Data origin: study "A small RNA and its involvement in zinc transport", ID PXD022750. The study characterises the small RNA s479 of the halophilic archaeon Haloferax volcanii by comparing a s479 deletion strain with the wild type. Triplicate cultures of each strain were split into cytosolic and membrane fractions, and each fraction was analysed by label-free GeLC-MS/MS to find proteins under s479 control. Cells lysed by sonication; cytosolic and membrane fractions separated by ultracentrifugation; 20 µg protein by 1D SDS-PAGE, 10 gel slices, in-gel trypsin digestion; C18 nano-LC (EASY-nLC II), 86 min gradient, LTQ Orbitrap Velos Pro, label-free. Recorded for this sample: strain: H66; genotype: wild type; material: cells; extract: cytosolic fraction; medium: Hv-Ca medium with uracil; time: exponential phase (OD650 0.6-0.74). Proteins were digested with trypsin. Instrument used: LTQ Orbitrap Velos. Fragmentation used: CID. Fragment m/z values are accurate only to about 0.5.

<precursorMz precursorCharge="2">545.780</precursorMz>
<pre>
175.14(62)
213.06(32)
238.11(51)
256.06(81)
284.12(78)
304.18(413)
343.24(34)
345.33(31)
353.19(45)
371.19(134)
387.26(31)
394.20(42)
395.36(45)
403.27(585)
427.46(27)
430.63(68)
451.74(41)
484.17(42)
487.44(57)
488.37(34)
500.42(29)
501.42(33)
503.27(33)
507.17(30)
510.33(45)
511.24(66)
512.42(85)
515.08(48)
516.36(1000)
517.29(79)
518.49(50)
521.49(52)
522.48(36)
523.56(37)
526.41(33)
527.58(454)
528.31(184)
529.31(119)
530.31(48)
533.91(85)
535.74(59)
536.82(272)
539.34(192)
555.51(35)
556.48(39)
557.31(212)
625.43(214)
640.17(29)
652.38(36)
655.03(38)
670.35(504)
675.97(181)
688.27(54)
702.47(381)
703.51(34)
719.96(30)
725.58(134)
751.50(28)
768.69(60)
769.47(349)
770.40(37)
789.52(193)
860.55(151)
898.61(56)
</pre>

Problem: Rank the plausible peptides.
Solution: ETASWLVER, 0.99

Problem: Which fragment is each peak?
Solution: [(175.14, "y1"), (304.18, "y2"), (403.27, "y3"), (516.36, "y4"), (702.47, "y5"), (789.52, "y6"), (860.55, "y7"), (213.06, "b2-H2O"), (284.12, "b3-H2O"), (371.19, "b4-H2O"), (557.31, "b5-H2O"), (670.35, "b6-H2O"), (769.47, "b7-H2O"), (536.82, "prec-H2O²⁺"), (517.29, "y4 13C"), (703.51, "y5 13C"), (770.40, "b7-H2O 13C")]